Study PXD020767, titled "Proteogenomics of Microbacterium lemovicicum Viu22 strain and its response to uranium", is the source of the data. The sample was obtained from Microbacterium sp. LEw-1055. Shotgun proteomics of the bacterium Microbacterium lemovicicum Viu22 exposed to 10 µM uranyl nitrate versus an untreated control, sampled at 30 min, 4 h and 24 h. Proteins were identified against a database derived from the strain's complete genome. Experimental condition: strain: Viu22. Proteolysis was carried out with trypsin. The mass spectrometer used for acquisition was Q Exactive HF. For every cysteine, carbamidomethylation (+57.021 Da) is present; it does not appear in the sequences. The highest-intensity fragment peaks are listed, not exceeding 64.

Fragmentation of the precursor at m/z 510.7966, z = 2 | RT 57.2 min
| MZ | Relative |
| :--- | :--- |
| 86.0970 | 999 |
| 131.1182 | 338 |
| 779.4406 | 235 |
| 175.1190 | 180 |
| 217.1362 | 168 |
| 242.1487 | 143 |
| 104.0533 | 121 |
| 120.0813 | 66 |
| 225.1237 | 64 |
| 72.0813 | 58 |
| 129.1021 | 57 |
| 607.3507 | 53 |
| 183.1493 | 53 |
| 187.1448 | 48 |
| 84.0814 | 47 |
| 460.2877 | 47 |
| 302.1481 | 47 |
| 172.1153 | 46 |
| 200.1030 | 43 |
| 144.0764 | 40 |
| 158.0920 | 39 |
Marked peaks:
mz,ion
175.1190,y1
460.2877,y4
607.3507,y5
779.4406,y7
242.1487,b2
158.0920,y1-NH3
225.1237,b2-NH3
200.1030,int. QA
86.0970,imm L/I
120.0813,imm F
Match: LQATFALTR
How sure: very strong, 99%
Elemental formula: C46H77N13O13
Error: +2.2 ppm
Bonds covered: 4 of 8
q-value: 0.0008
Order not shown by the fragments: L1-Q2, A3-T4, A6-T8